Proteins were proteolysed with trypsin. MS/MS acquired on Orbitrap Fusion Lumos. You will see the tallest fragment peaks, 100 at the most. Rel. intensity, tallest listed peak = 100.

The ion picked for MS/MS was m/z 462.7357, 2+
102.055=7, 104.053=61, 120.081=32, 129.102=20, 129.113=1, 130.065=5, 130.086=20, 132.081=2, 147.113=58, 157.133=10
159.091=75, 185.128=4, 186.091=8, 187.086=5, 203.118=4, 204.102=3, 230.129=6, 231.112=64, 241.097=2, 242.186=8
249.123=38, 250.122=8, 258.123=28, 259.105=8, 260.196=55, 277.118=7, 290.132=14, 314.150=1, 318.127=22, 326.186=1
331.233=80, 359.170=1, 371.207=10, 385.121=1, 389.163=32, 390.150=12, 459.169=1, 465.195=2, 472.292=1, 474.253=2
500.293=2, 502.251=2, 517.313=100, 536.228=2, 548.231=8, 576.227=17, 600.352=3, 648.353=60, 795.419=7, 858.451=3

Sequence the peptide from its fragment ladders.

Charge 2+ and m/z 462.7357 put the neutral mass of the precursor at 923.457 Da.

Here is the y series, read from the C-terminus and starting from water plus a proton (19.018):
y1 147.113: +128.095 = K
y2 260.196: +113.083 = L/I
y3 331.233: +71.037 = A
y4 517.313: +186.080 = W
y5 648.353: +131.040 = M
y6 795.419: +147.066 = F
Difference between MH+ and the last y ion: 129.05 = E

The matching sequence is EFMWALK, which has a calculated mass of 923.458 Da. Note that the steps do not separate L from I.

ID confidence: 99%
What each peak is: a1+ = 102.06; M immonium = 104.05; F immonium = 120.08; y1-H2O+ = 129.10; y1-NH3+ = 130.09; y1+ = 147.11; int AL-CO = 157.13; W immonium = 159.09; int AL = 185.13; int WA-CO = 230.13; y2-H2O+ = 242.19; a2+ = 249.12; int WA = 258.12; b2-H2O+ = 259.11; y2+ = 260.20; b2+ = 277.12; int MW-CO = 290.13; int MW = 318.13; y3+ = 331.23; int WAL = 371.21; int MWA = 389.16; b3-H2O+ = 390.15; int FMW = 465.20; int MWAL = 502.25; y4+ = 517.31; int FMWA = 536.23; b4-H2O+ = 576.23; y5+ = 648.35; y6+ = 795.42